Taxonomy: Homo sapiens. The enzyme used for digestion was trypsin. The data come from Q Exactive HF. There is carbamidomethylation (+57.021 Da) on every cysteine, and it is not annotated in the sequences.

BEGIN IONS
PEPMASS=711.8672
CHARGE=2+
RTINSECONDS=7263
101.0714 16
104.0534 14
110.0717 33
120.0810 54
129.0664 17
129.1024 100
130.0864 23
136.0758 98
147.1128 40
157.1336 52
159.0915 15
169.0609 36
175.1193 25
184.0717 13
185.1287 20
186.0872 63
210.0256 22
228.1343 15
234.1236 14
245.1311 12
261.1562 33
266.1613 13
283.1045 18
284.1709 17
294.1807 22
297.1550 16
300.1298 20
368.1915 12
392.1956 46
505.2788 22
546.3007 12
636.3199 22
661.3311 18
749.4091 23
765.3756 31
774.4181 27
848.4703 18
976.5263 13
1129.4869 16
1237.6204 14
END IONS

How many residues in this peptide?
12 residues.

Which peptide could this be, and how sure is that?
GQNFQVLMIMNK
Estimated confidence: very high

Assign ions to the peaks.
Imm-Q (101.0714); Imm-M (104.0534); Imm-F (120.0810); y1-H2O+ (129.1024); y1-NH3+ (130.0864); y1+ (147.1128); b2-NH3+ (169.0609); b2+ (186.0872); int. QV (228.1343); int. LM (245.1311); y2+ (261.1562); b3-NH3+ (283.1045); b3+ (300.1298); y3+ (392.1956); y4+ (505.2788); y5+ (636.3199); y6+ (749.4091); y7+ (848.4703); y8+ (976.5263)

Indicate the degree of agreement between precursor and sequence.
The computed m/z is 711.8652; the error is therefore +2.8 ppm.

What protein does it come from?
Protein-glutamine gamma-glutamyltransferase E (TGM3, Q08188), residues 35 to 46.

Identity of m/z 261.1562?
m/z 261.1562 is y2+: the last 2 residues (NK), charge 1+.

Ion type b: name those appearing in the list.
b2 and b3.